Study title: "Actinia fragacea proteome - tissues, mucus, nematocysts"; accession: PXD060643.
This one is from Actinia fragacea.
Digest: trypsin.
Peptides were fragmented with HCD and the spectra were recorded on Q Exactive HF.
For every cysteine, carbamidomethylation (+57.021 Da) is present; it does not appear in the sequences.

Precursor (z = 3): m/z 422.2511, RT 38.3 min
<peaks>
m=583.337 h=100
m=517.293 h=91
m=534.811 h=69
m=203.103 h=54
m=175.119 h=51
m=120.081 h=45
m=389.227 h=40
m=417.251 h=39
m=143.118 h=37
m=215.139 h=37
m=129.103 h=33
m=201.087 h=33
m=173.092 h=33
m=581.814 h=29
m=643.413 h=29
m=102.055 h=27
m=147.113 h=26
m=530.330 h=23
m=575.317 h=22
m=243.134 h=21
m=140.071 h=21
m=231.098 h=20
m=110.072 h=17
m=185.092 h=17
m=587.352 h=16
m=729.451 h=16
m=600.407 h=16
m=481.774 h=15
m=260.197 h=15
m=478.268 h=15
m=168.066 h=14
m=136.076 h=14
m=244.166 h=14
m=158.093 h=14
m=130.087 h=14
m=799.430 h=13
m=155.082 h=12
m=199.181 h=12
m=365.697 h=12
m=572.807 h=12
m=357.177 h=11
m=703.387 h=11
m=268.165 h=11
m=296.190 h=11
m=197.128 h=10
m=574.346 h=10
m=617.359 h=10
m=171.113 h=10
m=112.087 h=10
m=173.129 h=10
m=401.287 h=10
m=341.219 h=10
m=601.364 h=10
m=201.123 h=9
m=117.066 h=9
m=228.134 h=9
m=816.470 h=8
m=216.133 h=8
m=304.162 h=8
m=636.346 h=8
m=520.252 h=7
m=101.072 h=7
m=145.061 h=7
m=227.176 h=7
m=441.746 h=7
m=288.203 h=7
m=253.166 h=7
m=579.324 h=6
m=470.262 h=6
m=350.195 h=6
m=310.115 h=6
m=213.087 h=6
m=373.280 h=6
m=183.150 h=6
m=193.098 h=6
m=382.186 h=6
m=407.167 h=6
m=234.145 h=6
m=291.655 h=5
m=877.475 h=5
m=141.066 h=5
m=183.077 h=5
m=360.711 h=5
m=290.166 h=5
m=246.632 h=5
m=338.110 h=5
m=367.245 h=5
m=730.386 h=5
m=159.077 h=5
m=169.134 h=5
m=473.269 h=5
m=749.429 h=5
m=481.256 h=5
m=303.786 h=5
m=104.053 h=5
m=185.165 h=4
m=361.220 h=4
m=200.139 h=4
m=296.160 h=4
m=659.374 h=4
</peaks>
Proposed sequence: VPLRPDGLLER
Est. probability: 99%
Close rivals: none
Calculated monoisotopic mass: 1263.7299 Da
Precursor mass error: +1.2 ppm
Bond coverage: 8 of 10
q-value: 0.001
Protein: Lipoxygenase homology domain-containing protein 1-like (LOC116308302, A0A6P8J4E4)
Location: 461-471
Order taken from the database: P5-D6
Ions assigned: 175.12 [y1]; 304.16 [y2]; 530.33 [y4]; 587.35 [y5]; 799.43 [y7]; 478.27 [y8²⁺]; 534.81 [y9²⁺]; 583.34 [y10²⁺]; 389.23 [y10³⁺]; 197.13 [b2]; 158.09 [y1-NH3]; 169.13 [a2]; 367.25 [int(PLR)]; 579.32 [int(PLRPD)]; 636.35 [int(PLRPDG)]; 102.06 [immonium E]; 112.09 [immonium R-NH3]